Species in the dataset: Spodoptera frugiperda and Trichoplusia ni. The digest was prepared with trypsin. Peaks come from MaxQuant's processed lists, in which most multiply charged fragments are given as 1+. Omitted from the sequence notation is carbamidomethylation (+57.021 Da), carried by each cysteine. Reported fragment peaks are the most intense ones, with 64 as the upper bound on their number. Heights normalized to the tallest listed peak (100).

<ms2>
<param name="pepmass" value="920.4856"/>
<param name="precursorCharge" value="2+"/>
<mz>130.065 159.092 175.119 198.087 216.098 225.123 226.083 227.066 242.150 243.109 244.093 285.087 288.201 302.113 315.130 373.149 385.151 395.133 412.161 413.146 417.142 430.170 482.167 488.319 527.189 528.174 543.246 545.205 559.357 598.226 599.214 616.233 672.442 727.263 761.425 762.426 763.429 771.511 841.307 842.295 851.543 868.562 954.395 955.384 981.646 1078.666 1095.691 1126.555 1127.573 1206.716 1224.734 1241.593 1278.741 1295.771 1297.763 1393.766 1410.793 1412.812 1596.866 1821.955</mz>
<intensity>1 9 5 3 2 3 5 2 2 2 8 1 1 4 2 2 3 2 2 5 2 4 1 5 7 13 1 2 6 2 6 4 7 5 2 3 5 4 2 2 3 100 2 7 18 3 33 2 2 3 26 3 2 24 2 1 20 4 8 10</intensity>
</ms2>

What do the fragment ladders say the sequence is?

With a charge of 2+, the precursor at m/z 920.4856 amounts to 1838.957 Da as a neutral molecule.

y series, read from the C-terminus, starting from water plus a proton (19.018):
y1 175.119: +156.101 = R
y2 288.201: +113.082 = L/I
y4 488.319: +200.118 = a mass that would fit L/I + S, or T + V
y5 559.357: +71.038 = A
y6 672.442: +113.085 = L/I
y7 771.511: +99.069 = V
y8 868.562: +97.051 = P
y9 981.646: +113.084 = L/I
y10 1095.691: +114.045 = N
y11 1224.734: +129.043 = E
y12 1295.771: +71.037 = A
y13 1410.793: +115.022 = D
y14 1596.866: +186.073 = W
From the final y ion to the whole peptide (MH+): 243.10 = a mass that would fit D + Q, or E + N, or G + W

b ladder, read from the N-terminal end, beginning with a proton (1.007):
b2 244.093: +243.086 = a mass that would fit D + Q, or E + N, or G + W
b3 430.170: +186.077 = W
b4 545.205: +115.035 = D
b5 616.233: +71.028 = A

Putting the steps together: (243.086 Da)WDAENLPVLA(200.118 Da)LR. This is not a full sequence. Leu and Ile weigh the same, so both are written L.

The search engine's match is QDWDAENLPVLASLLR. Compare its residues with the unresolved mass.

The gap of 243.086 is QD, calculated 243.086.
The gap of 200.118 is SL, calculated 200.116.
The whole peptide comes to 1838.953 Da, against 1838.957 measured.

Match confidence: 99%
What each peak is:
m/z 868.562: y8
m/z 1095.691: y10
m/z 1224.734: y11
m/z 1295.771: y12
m/z 1410.793: y13
m/z 981.646: y9
m/z 528.174: b4-NH3
m/z 159.092: immonium W
m/z 244.093: b2
m/z 1596.866: y14
m/z 672.442: y6
m/z 955.384: b8-NH3
m/z 527.189: b4-H2O
m/z 559.357: y5
m/z 599.214: b5-NH3
m/z 488.319: y4
m/z 175.119: y1
m/z 413.146: b3-NH3
m/z 226.083: b2-H2O
m/z 727.263: b6-H2O
m/z 430.170: b3
m/z 616.233: b5
m/z 302.113: internal DW
m/z 771.511: y7
m/z 1206.716: y11-H2O
m/z 851.543: y8-NH3
m/z 1078.666: y10-NH3
m/z 545.205: b4
m/z 315.130: internal AEN
m/z 842.295: b7-NH3
m/z 954.395: b8-H2O
m/z 227.066: b2-NH3
m/z 373.149: internal WDA
m/z 412.161: b3-H2O
m/z 216.098: a2
m/z 598.226: b5-H2O
m/z 417.142: internal DWD
m/z 841.307: b7-H2O
m/z 1278.741: y12-NH3
m/z 1393.766: y13-NH3
m/z 288.201: y2